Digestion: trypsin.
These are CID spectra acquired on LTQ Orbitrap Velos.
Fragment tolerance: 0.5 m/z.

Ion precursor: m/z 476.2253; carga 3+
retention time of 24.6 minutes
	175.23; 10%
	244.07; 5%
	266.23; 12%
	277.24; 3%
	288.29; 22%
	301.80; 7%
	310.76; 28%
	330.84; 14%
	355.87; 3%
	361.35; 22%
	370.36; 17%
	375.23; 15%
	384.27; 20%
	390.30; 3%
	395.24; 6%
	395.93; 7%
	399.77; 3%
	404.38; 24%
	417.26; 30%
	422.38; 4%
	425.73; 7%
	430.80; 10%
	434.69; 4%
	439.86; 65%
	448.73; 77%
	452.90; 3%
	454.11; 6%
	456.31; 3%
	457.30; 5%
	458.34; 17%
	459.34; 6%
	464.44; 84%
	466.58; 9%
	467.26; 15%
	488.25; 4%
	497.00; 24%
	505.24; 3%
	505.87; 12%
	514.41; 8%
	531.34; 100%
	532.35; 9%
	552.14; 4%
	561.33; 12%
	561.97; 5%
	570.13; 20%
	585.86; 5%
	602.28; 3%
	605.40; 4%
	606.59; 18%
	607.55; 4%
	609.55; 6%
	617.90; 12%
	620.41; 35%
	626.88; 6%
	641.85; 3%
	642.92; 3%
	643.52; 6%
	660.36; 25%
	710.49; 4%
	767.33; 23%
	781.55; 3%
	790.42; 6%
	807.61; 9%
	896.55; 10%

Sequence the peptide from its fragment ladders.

The precursor at m/z 476.2253 with charge 3+ has a neutral mass of 1425.654 Da.

The y ladder begins at 19.018 (water plus a proton) and is read from the C-terminus:
y1 175.23: +156.21 = R
y2 288.29: +113.06 = L/I
y3 417.26: +128.97 = E
y4 531.34: +114.08 = N
y5 660.36: +129.02 = E
Subtracting the last y ion from MH+: 766.30 = a gap, not read here

Stepping through the b ions from the N-terminus, beginning from a proton (1.007):
b? 505.24: +504.23 = a gap, not read here
b? 620.41: +115.17 = D
b? 767.33: +146.92 = F
b? 896.55: +129.22 = E

So far the sequence reads (504.23 Da)DFENELR, with masses in place of the unread parts. Leu and Ile weigh the same, so both are written L.

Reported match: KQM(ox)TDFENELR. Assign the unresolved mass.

504.23 = KQM(ox)T (calculated 504.237)
Peptide mass: 1425.656 Da (calculated).

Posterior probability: 0.99
Peak labels: {"y4+": 531.34, "b7++": 448.73, "b7-H2O++": 439.86, "b5+": 620.41, "y3+": 417.26, "b5++": 310.76, "y5+": 660.36, "b8-H2O++": 497.00, "y6++ or b3+": 404.38, "b6+": 767.33, "y2+": 288.29, "b6++": 384.27, "b6-H2O++": 375.23, "y5++": 330.84, "b9-H2O++": 561.33, "y4++": 266.23, "b8++": 505.87, "b10-H2O++": 617.90, "b7+": 896.55, "y1+": 175.23, "y4+ isotope": 532.35, "y6-NH3+": 790.42, "b10++": 626.88, "y9++": 585.86, "b4-NH3+": 488.25, "b5-H2O+": 602.28, "b4+": 505.24}